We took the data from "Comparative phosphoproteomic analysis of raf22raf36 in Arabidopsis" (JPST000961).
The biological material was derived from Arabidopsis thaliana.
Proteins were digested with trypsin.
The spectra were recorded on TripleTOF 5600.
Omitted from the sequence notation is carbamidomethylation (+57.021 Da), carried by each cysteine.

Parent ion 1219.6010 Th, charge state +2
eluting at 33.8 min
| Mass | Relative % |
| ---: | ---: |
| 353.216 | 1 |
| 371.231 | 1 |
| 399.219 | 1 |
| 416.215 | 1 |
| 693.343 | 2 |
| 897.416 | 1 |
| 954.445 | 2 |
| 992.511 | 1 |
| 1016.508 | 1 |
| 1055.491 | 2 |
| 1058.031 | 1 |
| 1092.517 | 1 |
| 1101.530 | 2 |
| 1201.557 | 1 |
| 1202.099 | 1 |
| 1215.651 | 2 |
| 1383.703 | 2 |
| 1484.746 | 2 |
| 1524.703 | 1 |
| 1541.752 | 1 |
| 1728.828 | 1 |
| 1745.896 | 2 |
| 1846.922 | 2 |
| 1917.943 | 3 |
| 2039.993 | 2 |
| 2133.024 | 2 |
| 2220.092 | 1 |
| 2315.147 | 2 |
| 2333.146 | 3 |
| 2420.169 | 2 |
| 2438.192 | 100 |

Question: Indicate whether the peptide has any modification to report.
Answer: Yes. Modification(s): oxidation on M8.

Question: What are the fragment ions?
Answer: {"y7": 693.34, "y9 +GF": 897.42, "y10 +G": 954.45, "y11 +T": 1055.49, "y19": 2039.99, "b4": 399.22, "b9": 992.51, "b12 +DYL": 1383.70, "b13 +T": 1484.75, "b14 +G": 1541.75, "b17 +GFT": 1846.92, "b18 +A": 1917.94, "b19++ +N": 1016.51, "b20 +T": 2133.02, "b21 +S": 2220.09, "b22 +L": 2333.15, "b20-H2O++": 1058.03, "b21-H2O++": 1101.53, "b22-H2O": 2315.15, "a4": 371.23, "precursor": 2438.19, "internal NTSL": 416.22}

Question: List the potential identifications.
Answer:
1. ELGVPIVM[Oxidation]HDYLTGGFTANTSLS	90%
2. ELGVPIVMH[Oxidation]DYLTGGFTANTSLS	5%
These differ only in where the modification sits.